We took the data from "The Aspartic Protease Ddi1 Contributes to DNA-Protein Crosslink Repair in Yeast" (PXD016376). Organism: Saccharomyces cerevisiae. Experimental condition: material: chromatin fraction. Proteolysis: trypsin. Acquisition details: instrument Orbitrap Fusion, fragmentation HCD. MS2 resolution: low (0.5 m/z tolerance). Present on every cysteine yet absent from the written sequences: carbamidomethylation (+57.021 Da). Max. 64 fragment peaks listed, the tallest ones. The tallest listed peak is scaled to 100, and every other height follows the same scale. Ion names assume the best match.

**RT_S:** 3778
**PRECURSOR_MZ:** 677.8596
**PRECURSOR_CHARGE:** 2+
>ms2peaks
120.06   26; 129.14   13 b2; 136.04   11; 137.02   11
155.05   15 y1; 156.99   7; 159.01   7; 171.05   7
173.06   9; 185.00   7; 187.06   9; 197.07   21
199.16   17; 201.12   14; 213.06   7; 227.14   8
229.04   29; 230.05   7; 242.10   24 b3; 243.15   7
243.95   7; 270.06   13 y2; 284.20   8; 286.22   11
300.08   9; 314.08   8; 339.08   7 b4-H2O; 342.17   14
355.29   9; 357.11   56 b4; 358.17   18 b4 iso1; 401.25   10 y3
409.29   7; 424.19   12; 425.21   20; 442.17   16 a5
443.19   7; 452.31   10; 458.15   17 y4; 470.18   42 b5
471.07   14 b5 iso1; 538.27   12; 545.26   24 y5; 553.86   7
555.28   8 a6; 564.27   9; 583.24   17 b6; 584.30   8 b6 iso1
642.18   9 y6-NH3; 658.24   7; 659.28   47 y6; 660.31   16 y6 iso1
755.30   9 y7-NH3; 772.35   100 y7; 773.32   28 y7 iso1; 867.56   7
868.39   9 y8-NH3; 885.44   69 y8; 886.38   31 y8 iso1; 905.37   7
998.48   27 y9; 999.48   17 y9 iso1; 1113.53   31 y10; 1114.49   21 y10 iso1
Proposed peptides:
1. GALDLILNSGMDK(+8.01) (0.99)
Mods: a heavy SILAC label on K13
Formula: C51[13C]6H99N13[15N]2O20S
Calculated mass: 1353.7054 Da
Error: -0.5 ppm
Matched intensity: 66%
Protein: Coatomer subunit zeta (RET3, P53600)
Stretches of unproven order: G1-A2